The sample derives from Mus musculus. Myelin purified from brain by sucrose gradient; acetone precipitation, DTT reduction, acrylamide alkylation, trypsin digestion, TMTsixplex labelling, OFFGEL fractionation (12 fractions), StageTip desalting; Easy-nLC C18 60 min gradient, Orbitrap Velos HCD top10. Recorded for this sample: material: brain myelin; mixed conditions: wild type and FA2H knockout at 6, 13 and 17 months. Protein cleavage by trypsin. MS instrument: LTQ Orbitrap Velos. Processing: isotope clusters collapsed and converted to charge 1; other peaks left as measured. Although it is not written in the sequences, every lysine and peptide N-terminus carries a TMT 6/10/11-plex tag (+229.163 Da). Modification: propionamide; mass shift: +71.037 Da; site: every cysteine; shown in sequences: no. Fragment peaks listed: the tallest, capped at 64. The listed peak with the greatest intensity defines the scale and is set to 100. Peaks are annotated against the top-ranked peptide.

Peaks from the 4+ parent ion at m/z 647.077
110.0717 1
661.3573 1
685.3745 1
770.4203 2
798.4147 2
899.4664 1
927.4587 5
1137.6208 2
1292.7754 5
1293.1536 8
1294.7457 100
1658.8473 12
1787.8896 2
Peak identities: 1658.85 (y11), 1293.15 (p 2+), 927.46 (b6), 798.41 (b5), 770.42 (a5), 1787.89 (y12), 661.36 (b4), 899.47 (a6), 110.07 (immonium H)
Peptide: GVTCHEPLYKESCEAYR
Probability: 0.60
Could also be: n/a